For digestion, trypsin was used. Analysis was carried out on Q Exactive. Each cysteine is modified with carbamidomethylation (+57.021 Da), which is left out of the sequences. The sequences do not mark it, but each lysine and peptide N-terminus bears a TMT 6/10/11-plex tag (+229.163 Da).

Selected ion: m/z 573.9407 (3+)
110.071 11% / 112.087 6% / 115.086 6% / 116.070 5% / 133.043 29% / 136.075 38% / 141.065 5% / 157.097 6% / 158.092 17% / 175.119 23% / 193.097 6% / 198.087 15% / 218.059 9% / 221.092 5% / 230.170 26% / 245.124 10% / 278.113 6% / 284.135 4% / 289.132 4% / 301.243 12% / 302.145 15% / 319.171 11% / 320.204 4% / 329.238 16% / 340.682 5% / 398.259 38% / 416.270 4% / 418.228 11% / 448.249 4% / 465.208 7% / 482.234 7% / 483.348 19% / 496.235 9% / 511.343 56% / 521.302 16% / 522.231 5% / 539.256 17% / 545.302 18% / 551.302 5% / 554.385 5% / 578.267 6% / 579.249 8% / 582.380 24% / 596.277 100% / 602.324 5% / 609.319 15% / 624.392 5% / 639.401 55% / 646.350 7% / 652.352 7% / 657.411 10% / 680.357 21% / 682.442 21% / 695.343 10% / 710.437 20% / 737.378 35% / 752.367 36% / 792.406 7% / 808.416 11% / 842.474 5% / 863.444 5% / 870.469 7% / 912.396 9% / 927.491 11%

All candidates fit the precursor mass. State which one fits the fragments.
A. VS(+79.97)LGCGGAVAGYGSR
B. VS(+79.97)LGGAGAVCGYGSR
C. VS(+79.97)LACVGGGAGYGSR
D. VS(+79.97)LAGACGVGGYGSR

Option D, VS(+79.97)LAGACGVGGYGSR.

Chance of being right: 99%
Labelled peaks: 175.12 -> y1, 319.17 -> y3, 482.23 -> y4, 539.26 -> y5, 596.28 -> y6, 695.34 -> y7, 752.37 -> y8, 912.40 -> y9, 329.24 -> b1, 496.24 -> b2, 609.32 -> b3, 680.36 -> b4, 737.38 -> b5, 808.42 -> b6, 158.09 -> y1-17, 245.12 -> y2-17, 302.15 -> y3-17, 465.21 -> y4-17, 522.23 -> y5-17, 578.27 -> y6-18, 579.25 -> y6-17, 398.26 -> b2-98, 511.34 -> b3-98, 582.38 -> b4-98, 639.40 -> b5-98, 710.44 -> b6-98, 870.47 -> b7-98, 927.49 -> b8-98, 301.24 -> a1, 157.10 -> GV internal, 193.10 -> GY-28 internal, 218.06 -> CG internal, 221.09 -> GY internal, 278.11 -> GGY internal, 112.09 -> imm(R-17), 133.04 -> imm(C(cam)), 136.08 -> imm(Y), 230.17 -> cleaved tag